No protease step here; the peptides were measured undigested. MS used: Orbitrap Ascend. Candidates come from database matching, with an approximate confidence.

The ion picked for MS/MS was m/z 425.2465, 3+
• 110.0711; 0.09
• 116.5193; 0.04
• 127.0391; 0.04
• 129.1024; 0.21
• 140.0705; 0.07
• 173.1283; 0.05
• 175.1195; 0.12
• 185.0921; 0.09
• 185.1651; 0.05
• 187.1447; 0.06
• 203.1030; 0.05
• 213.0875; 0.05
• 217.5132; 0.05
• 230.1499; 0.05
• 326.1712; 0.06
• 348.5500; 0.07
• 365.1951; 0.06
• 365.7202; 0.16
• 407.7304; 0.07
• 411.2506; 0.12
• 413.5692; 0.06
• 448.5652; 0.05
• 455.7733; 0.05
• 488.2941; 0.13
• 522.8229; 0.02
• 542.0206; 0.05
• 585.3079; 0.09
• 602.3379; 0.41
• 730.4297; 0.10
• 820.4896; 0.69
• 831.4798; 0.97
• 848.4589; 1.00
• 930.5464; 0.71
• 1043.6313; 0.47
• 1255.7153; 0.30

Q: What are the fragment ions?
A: y(1)+ +R (175.12) | y(4)+ +GQK (488.29) | y(5)+ +N (602.34) | y(6)+ +K (730.43) | y(6)++ (365.72) | y(7)+ +T (831.48) | y(8)+ +V (930.55) | y(9)+ +I (1043.63) | y(9)+++ (348.55) | y(5)-NH3+ (585.31) | y(7)-NH3++ (407.73) | b(2)-H2O+ (213.09) | b(3)-H2O+ (326.17) | a(2)+ (203.10) | int(TK) (230.15)

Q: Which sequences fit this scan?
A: ETIVTKNGQKR
Estimated confidence: 0.99
Alternative assignments: none found